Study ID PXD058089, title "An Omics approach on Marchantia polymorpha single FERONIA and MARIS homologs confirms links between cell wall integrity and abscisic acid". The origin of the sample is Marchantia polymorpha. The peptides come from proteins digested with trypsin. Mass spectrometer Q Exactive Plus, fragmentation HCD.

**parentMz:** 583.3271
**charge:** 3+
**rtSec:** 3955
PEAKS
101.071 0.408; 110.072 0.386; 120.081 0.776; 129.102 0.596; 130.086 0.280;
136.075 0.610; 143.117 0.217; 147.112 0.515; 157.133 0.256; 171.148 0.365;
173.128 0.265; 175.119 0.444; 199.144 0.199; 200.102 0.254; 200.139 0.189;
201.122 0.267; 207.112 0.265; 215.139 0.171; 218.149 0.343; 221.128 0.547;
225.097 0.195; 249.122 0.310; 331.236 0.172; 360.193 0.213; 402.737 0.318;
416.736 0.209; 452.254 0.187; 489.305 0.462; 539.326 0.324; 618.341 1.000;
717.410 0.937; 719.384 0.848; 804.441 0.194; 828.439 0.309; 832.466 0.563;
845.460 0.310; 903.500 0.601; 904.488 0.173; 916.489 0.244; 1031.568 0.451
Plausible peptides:
* VVSHPQALAQVEGTLAK (0.99)
PTMs: none
Bond coverage: 10 of 16
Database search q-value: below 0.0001
Measured neutral mass: 1746.959 Da
Interpreted peaks: 101.071: imm Q, 110.072: imm H, 129.102: y1-H2O, 130.086: y1-NH3, 147.112: y1, 171.148: a2, 199.144: b2, 200.102: QA internal, 200.139: y2-H2O, 201.122: y2-NH3, 215.139: TL internal, 218.149: y2, 225.097: SH internal, 331.236: y3, 360.193: b7++, 416.736: b8++, 452.254: b9++, 489.305: y5, 618.341: y6, 717.410: y7, 719.384: b7, 828.439: y8-NH3, 832.466: b8, 845.460: y8, 903.500: b9, 1031.568: b10